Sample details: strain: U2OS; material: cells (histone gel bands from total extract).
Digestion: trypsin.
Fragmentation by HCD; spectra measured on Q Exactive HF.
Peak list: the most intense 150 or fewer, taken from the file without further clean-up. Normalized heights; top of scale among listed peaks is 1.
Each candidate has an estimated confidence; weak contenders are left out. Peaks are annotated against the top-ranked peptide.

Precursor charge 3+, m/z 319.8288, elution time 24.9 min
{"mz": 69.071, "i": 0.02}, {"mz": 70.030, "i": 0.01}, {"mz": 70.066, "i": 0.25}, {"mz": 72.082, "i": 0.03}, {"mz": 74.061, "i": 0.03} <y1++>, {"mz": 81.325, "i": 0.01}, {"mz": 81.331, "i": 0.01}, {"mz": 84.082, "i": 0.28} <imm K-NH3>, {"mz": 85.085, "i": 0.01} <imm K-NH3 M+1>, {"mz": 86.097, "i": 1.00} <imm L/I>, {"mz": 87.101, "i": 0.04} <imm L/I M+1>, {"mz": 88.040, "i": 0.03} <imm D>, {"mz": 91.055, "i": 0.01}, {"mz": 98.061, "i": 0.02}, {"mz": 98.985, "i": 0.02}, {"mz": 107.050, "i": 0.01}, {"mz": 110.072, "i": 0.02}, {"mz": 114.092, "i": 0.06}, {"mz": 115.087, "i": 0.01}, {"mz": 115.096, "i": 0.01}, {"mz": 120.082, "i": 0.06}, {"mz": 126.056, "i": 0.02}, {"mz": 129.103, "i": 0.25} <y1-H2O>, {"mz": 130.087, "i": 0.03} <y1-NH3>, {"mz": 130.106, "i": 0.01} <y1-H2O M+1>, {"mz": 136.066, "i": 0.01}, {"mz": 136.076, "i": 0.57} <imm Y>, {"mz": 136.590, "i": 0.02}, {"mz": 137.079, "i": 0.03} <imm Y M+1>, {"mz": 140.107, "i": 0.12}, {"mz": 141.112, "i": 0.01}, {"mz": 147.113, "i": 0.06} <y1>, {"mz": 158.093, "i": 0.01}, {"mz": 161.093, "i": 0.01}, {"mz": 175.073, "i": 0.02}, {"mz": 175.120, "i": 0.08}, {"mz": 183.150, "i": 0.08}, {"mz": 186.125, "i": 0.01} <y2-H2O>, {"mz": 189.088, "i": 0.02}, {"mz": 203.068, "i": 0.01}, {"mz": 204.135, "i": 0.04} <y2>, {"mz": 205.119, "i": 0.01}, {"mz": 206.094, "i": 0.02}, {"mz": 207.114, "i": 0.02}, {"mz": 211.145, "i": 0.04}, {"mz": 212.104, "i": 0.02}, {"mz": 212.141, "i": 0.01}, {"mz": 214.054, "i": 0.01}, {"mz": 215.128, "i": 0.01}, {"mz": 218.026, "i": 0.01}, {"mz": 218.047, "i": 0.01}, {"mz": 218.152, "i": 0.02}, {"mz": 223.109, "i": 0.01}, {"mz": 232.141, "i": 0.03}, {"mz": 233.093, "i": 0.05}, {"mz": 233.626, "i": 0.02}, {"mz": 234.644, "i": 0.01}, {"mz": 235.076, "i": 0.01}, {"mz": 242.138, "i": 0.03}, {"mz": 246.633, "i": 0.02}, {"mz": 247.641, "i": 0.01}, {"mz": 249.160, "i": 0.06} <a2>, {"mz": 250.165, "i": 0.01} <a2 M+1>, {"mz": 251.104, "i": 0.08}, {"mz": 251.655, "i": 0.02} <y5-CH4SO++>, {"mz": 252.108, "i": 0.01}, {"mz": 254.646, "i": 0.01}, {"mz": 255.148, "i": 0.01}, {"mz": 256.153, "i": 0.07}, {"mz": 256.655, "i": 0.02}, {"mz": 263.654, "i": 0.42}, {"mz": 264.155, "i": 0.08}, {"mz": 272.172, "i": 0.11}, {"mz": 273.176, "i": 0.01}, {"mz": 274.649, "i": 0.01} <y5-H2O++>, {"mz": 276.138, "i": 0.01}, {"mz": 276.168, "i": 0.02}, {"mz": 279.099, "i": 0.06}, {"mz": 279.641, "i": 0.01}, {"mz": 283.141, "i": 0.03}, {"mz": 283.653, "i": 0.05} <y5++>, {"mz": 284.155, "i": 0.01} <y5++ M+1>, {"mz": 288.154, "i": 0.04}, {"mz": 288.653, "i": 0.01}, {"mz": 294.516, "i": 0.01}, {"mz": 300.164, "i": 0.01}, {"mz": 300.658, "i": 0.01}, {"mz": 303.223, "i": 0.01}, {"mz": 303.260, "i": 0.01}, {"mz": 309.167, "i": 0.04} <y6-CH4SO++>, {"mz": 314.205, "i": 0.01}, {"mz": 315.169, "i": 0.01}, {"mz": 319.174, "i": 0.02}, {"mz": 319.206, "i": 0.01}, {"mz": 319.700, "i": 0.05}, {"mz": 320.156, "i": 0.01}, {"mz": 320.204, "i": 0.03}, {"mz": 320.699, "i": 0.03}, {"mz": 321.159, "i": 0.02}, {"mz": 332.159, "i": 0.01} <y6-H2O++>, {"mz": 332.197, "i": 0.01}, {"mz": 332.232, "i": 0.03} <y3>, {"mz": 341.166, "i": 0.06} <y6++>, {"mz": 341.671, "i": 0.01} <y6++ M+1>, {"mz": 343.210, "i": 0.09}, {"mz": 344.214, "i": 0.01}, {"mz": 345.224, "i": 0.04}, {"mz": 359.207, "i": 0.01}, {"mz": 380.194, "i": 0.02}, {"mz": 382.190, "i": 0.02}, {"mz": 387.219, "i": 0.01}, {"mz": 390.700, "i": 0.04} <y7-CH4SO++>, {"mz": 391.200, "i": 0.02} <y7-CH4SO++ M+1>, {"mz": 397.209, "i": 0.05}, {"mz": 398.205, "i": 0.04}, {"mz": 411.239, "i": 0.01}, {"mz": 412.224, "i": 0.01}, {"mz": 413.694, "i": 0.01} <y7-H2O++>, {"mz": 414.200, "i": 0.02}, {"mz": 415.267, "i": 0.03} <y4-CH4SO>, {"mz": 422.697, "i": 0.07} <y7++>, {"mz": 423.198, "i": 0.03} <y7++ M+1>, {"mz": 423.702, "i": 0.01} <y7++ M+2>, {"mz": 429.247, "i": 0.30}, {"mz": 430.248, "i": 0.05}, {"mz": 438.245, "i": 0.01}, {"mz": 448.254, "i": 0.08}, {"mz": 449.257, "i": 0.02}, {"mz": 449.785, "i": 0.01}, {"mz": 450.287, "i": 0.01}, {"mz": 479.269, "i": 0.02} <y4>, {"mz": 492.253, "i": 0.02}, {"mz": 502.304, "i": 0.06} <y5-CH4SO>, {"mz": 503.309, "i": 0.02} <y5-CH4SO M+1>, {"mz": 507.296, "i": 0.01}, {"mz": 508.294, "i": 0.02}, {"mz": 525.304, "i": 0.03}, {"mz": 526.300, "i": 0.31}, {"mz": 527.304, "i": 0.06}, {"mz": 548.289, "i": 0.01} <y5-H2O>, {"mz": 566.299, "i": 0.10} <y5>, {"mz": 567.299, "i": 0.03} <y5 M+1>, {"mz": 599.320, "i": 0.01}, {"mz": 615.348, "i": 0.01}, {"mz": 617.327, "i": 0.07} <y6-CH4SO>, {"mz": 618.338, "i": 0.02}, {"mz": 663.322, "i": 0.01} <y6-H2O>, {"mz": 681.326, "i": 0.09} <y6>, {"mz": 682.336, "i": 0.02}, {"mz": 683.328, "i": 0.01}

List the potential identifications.
LYDSM[Oxidation]KGK - 0.99